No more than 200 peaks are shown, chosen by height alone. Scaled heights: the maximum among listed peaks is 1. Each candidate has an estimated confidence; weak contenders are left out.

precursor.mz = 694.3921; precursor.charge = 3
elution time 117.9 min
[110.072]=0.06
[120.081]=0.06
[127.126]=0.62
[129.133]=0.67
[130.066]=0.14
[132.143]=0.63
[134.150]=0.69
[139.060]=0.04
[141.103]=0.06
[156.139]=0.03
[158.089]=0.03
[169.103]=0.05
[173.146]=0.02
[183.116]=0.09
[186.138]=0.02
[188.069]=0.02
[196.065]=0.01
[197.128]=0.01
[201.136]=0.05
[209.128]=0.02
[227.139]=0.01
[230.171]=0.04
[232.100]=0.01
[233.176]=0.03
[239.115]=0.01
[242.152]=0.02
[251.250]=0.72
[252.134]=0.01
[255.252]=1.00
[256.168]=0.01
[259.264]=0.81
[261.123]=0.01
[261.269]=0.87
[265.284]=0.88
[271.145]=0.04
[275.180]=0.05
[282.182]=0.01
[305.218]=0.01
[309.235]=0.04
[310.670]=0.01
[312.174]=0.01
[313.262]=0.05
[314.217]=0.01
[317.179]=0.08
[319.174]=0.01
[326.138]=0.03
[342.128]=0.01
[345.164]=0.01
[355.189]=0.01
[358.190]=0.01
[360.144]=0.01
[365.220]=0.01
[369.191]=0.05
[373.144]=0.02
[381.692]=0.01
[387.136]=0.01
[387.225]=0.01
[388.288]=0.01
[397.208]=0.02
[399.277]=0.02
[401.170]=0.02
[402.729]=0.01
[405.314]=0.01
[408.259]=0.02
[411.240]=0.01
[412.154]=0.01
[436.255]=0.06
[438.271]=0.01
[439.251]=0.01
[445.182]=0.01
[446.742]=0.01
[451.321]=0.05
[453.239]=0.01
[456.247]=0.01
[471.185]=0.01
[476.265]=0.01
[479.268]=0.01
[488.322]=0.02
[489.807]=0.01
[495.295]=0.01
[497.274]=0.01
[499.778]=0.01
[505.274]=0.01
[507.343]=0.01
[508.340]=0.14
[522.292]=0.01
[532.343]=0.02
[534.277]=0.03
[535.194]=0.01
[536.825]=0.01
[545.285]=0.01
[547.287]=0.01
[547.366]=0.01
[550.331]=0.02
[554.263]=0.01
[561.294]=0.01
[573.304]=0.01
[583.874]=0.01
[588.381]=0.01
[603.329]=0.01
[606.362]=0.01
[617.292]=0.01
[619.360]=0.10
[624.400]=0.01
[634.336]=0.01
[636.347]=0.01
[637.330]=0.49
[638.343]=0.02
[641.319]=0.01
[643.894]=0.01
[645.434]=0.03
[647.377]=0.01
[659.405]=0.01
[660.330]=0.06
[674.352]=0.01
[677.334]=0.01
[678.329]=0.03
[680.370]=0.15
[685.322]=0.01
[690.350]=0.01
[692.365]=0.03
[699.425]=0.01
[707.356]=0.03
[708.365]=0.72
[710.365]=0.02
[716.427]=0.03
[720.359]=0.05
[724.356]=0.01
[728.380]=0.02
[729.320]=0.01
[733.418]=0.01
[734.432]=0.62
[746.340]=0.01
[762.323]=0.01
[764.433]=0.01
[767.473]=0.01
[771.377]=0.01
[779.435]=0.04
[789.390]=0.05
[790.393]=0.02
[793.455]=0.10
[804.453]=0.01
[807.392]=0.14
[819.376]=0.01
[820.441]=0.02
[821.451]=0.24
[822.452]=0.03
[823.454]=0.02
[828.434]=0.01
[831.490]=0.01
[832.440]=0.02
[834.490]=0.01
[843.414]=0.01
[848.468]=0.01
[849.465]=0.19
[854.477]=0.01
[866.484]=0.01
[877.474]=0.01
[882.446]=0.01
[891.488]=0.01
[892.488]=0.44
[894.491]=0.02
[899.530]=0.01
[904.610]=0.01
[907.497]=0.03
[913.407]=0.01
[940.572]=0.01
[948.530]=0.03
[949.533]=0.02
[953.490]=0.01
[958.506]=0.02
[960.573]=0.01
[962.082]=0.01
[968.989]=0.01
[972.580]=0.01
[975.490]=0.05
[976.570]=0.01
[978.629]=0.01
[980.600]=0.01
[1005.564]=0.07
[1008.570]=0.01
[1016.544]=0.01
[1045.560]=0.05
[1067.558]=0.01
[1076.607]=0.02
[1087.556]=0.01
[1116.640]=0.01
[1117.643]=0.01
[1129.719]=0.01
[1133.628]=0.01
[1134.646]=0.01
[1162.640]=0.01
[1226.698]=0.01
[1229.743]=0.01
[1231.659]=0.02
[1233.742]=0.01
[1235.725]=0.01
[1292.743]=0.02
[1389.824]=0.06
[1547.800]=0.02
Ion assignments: y1 +K(+304.21) 451.32, y2 +G 508.34, y4 +PE 734.43, y5 +D 849.47, y6 +V 948.53, b1 +(+304.21)-M 436.26, b3 +SN 637.33, b4 +A 708.37, b5 +L 821.45, b6 +A 892.49, b7 +I 1005.56, b8 +Q 1133.63, y4-H2O 716.43, y5-NH3 832.44, b2-H2O 505.27, b4-H2O 690.35, a1 408.26, a2 495.30, a4 680.37, a5 793.46, int ALA 256.17, int DPE 342.13, int IQVD 456.25, reporter ion 127.13, reporter ion 129.13, reporter ion 132.14, reporter ion 134.15, b5 isotope 822.45, b5 2nd isotope 823.45, y6 isotope 949.53
Peptide: (+304.21)-MSNALAIQVDPEGK(+304.21), 99%
Mods: a TMTpro tag on the N-terminus and a TMTpro tag on K14
Calculated mass: 2080.1484 Da
Error: +2.9 ppm
Explained intensity: 45%
Cleavages seen: 11 of 13
Protein's organism: Cricetulus griseus
Neutral mass: 2080.154 Da
Order not shown by the fragments: S2-N3, P11-E12

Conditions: Source organism: Cricetulus griseus. Recorded for this sample: run type: fraction series; strain: CHO-K1 GS; material: cells; extract: tryptic peptides, high pH reversed-phase fraction; fraction: fraction 3. Digested with trypsin. Spectrometer: timsTOF Pro.